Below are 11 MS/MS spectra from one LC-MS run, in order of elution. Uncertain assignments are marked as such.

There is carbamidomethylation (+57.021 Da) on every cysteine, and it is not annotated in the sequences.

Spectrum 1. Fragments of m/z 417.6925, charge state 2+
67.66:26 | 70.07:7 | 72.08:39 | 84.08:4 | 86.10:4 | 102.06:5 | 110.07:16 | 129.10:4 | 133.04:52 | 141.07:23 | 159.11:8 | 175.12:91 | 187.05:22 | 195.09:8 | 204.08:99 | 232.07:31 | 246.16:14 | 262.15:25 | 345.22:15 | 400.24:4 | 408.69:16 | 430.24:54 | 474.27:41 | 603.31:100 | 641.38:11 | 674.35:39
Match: CAEEVAR (confidence 0.99)
Modified residues: only the fixed ones
Monoisotopic mass: 833.3702 Da
Precursor mass error: +0.4 ppm
Share of listed intensity explained: 71%
Annotated peaks: immonium V at 72.08, immonium E at 102.06, a1 at 133.04, y1 at 175.12, a2 at 204.08, b2 at 232.07, y2 at 246.16, y3 at 345.22, precursor-H2O²⁺ at 408.69, y4 at 474.27, y5 at 603.31, y6 at 674.35

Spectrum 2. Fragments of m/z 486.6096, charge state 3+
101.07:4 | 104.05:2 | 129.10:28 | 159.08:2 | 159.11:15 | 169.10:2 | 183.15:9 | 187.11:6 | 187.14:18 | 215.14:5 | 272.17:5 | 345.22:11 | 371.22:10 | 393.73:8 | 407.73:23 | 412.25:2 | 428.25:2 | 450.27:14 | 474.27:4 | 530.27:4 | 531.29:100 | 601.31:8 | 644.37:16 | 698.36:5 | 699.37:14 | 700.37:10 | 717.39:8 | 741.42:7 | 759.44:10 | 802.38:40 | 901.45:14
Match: KLKMESPIGELGR (confidence 0.45) or KLKMESPLGELGR (confidence 0.45)
Annotated peaks under the best match: immonium M at 104.05, y3 at 345.22, y7²⁺ at 371.22, b7²⁺ at 407.73, y4 at 474.27, y5 at 531.29, y6 at 644.37, b6-NH3 at 700.37, b6 at 717.39, y7 at 741.42

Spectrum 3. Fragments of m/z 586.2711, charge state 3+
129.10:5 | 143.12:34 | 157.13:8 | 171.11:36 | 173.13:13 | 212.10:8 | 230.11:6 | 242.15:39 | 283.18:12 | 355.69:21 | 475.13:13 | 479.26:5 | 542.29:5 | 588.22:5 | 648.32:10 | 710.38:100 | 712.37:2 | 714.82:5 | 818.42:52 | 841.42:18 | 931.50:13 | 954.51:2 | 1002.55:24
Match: AGTVDDDELMPAHVMR (confidence 0.90)
Modified residues: none
Monoisotopic mass: 1755.7920 Da
Precursor mass error: -0.3 ppm
Share of listed intensity explained: 41%
Annotated peaks: b3-H2O at 212.10, b3 at 230.11, y6²⁺ at 355.69, internal DDDE at 475.13, y4 at 542.29, y6 at 710.38, y12²⁺ at 714.82, y7 at 841.42, y8 at 954.51

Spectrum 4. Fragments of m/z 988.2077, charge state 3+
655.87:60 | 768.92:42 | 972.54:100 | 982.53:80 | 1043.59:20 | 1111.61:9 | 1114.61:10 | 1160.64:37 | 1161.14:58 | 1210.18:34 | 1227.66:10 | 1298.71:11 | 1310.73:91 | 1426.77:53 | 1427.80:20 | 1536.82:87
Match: SALNSAVVEKVEAKPEPVAAPVVEDASKK (confidence 0.90)
Modified residues: none
Monoisotopic mass: 2961.6023 Da
Precursor mass error: -0.3 ppm
Share of listed intensity explained: 96%
Annotated peaks: y13²⁺ at 655.87, y15²⁺ at 768.92, y9 at 972.54, y19²⁺ at 982.53, y10 at 1043.59, y11 at 1114.61, y22²⁺ at 1160.64, y22²⁺ isotope at 1161.14, y23²⁺ at 1210.18, b12 at 1227.66, b13 at 1298.71, y13 at 1310.73, b14 at 1426.77, y15 at 1536.82

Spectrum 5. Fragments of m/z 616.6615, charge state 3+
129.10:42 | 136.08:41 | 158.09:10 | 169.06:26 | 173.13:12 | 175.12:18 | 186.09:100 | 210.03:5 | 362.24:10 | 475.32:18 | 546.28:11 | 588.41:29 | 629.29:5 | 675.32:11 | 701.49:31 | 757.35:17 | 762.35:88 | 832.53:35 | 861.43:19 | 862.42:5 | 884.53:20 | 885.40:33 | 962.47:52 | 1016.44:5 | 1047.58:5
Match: EIRDDQQMMLLLSKK (confidence 0.99)
Modified residues: none
Monoisotopic mass: 1846.9645 Da
Precursor mass error: -1.0 ppm
Share of listed intensity explained: 35%
Annotated peaks: y1-H2O at 129.10, y3 at 362.24, y4 at 475.32, y5 at 588.41, b5 at 629.29, y6 at 701.49, b6 at 757.35, y7 at 832.53, b7 at 885.40, b8 at 1016.44

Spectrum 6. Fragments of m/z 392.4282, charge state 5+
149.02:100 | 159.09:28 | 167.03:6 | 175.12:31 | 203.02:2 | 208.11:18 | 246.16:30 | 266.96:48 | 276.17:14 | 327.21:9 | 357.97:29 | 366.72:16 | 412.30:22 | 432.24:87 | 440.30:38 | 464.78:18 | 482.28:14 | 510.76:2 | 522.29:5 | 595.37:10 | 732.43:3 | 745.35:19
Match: RIGILGGTFDPVHIGHLR (confidence 0.90)
Modified residues: none
Monoisotopic mass: 1957.1010 Da
Precursor mass error: +1.8 ppm
Share of listed intensity explained: 30%
Annotated peaks: y1 at 175.12, b3 at 327.21, y6²⁺ at 366.72, a4 at 412.30, b4 at 440.30, y8²⁺ at 464.78, y4 at 482.28, y9²⁺ at 522.29, y5 at 595.37, y6 at 732.43

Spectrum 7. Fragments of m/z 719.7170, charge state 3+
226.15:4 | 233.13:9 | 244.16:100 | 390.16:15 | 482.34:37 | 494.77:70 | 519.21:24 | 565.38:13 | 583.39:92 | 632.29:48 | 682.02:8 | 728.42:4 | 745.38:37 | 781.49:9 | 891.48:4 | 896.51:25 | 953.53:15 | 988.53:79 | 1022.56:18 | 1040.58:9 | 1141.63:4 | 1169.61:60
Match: RLVITPTDGSEPYEELIPK (confidence 0.99)
Modified residues: none
Monoisotopic mass: 2156.1365 Da
Precursor mass error: -3.4 ppm
Share of listed intensity explained: 97%
Annotated peaks: y2-H2O at 226.15, y2 at 244.16, internal EPY at 390.16, b4 at 482.34, y8²⁺ at 494.77, internal EPYE at 519.21, b5-H2O at 565.38, b5 at 583.39, internal PYEEL at 632.29, y6 at 728.42, internal PYEELI at 745.38, b7 at 781.49, y7 at 891.48, b8 at 896.51, b9 at 953.53, y8 at 988.53, b10-H2O at 1022.56, b10 at 1040.58, b11 at 1169.61

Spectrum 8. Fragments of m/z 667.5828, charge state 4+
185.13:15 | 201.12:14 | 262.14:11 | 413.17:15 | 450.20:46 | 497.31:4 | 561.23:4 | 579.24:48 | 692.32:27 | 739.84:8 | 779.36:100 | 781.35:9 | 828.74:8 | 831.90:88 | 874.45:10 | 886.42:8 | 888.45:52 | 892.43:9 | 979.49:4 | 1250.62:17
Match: AIATEEKLADAHPAEDLLSLEGMDK (confidence 0.90)
Modified residues: none
Monoisotopic mass: 2666.3109 Da
Precursor mass error: -3.3 ppm
Share of listed intensity explained: 89%
Annotated peaks: b2 at 185.13, internal LS at 201.12, y2 at 262.14, internal PAED at 413.17, y4 at 450.20, y5-H2O at 561.23, y5 at 579.24, y6 at 692.32, y7 at 779.36, b16²⁺ at 831.90, b17²⁺ at 888.45, b19-H2O²⁺ at 979.49, b12 at 1250.62

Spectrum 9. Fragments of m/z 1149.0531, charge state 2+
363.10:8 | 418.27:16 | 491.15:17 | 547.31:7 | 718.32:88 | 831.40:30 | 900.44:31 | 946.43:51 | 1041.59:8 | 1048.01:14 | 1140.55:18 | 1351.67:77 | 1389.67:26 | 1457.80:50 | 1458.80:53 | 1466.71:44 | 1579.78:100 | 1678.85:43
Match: SDCQKVLDGDLDQYLEASLK (confidence 0.90)
Modified residues: only the fixed ones
Monoisotopic mass: 2296.0893 Da
Precursor mass error: +1.0 ppm
Share of listed intensity explained: 75%
Annotated peaks: b3 at 363.10, y4 at 418.27, b4 at 491.15, y5 at 547.31, b6 at 718.32, b7 at 831.40, b8 at 946.43, y18²⁺ at 1048.01, precursor-NH3²⁺ at 1140.55, y12 at 1351.67, y13 at 1466.71, y14 at 1579.78, y15 at 1678.85

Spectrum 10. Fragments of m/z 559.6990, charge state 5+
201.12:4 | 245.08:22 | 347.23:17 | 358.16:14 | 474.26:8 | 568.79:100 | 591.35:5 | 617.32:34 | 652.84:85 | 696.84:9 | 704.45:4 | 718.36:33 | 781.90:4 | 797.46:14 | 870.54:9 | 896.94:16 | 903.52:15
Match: RLTQANLHSDPAMIDEVAQLMITVK (confidence 0.90)
Modified residues: none
Monoisotopic mass: 2793.4517 Da
Precursor mass error: +2.5 ppm
Share of listed intensity explained: 92%
Annotated peaks: internal TV at 201.12, internal DE at 245.08, y3 at 347.23, internal IDE at 358.16, b10²⁺ at 568.79, y5 at 591.35, b11²⁺ at 617.32, b12²⁺ at 652.84, y6 at 704.45, b13²⁺ at 718.36, b7 at 797.46, b16²⁺ at 896.94, y8 at 903.52

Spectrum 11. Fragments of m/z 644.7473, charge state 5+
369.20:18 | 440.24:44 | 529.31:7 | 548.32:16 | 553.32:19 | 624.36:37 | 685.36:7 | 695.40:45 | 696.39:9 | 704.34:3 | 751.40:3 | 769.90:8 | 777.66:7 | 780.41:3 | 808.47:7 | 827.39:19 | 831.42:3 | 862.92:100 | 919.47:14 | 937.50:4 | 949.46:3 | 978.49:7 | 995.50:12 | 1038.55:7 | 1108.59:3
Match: LSQSSLLHLLPEHDQEQLLTELAALAHGR (confidence 0.90)
Modified residues: none
Monoisotopic mass: 3218.7048 Da
Precursor mass error: -1.4 ppm
Share of listed intensity explained: 46%
Annotated peaks: y3 at 369.20, y4 at 440.24, y5 at 553.32, y6 at 624.36, y7 at 695.40, y8 at 808.47, y9 at 937.50, b17²⁺ at 978.49, y10 at 1038.55

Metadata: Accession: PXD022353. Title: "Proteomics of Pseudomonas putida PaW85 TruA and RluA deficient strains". Sample source (organism): Pseudomonas putida KT2440. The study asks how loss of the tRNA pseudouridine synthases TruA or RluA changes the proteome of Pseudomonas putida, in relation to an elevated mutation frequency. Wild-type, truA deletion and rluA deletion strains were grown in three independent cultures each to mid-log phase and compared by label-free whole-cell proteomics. Sample details: strain: PaW85 (KT2440 isogenic); material: whole cells; genotype: rluA deletion; medium: M9 glucose + casamino acids; time: mid-log phase. Digestion protease: trypsin. Measurements were performed with LTQ Orbitrap XL as the instrument.